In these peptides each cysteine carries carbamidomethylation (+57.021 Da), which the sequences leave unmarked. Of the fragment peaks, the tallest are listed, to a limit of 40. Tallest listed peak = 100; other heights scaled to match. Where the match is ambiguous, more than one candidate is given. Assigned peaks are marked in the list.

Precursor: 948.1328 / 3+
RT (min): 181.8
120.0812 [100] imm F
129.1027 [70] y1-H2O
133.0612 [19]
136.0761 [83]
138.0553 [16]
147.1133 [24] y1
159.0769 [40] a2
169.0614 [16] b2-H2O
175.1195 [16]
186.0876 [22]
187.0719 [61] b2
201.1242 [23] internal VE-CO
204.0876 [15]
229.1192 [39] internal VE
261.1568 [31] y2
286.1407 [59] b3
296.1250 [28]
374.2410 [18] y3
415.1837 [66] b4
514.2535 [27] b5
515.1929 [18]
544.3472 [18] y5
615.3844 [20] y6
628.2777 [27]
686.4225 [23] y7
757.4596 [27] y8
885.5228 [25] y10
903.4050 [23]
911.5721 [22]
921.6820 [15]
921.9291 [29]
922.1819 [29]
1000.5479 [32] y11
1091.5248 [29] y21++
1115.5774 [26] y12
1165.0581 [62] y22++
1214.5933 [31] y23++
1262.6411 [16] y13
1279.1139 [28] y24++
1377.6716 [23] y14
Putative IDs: {"DAVEVFDADFEKVDFDN(+0.98)GAAAAGLINK": "near certain"}
Molecular formula: C126H188N30O45
Explained intensity: 72%
Bond coverage: 17 of 26
Neutral mass: 2841.377 Da

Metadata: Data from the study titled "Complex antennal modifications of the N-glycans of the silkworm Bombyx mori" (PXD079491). Organism(s): Bombyx mori. Sample details: extract: HILIC glycopeptide enrichment, trypsin in-solution digest. Digestion was done with trypsin. Peptides were fragmented with HCD and the spectra were recorded on Q Exactive HF.